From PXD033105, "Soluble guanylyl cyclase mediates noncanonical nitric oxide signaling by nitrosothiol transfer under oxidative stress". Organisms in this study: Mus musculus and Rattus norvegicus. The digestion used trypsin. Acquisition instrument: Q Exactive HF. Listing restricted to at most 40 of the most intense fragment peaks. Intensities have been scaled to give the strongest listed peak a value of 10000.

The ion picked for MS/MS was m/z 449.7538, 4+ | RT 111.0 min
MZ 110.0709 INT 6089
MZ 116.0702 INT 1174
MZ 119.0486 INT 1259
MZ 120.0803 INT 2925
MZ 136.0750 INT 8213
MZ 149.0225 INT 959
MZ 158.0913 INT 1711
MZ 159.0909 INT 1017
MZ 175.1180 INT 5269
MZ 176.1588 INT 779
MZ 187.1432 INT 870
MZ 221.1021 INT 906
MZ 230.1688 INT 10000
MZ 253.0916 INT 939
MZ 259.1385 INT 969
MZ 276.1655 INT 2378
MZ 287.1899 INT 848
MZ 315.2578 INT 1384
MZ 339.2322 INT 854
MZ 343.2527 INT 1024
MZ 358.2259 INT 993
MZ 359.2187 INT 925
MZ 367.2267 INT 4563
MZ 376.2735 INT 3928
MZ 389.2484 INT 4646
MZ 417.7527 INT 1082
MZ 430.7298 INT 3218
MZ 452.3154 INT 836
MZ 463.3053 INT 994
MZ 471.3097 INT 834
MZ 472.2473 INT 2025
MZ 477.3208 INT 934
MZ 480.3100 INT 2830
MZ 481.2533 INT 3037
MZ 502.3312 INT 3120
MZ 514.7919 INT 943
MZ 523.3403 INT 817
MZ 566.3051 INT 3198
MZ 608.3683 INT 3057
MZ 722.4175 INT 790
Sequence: (tmt)-HIQHDTIGYLLTR (firm, 99%)
Modifications: a TMT 6/10/11-plex tag on the N-terminus
Formula: C78[13C]4H131N22[15N]O22
Bonds covered: 11 of 12
Residues whose order the peaks leave open: H4-D5
Matched peaks: {"H immonium": 110.0709, "Y immonium": 136.0750, "y1-NH3": 158.0913, "y1": 175.1180, "cleaved tag": 230.1688, "internal HD": 253.0916, "y2-NH3": 259.1385, "y2": 276.1655, "a1": 339.2322, "b1": 367.2267, "y3": 389.2484, "b5^2+": 430.7298, "a2": 452.3154, "b6-H2O^2+": 472.2473, "b2": 480.3100, "b6^2+": 481.2533, "y4": 502.3312, "b8^2+": 566.3051, "b3": 608.3683, "y6": 722.4175}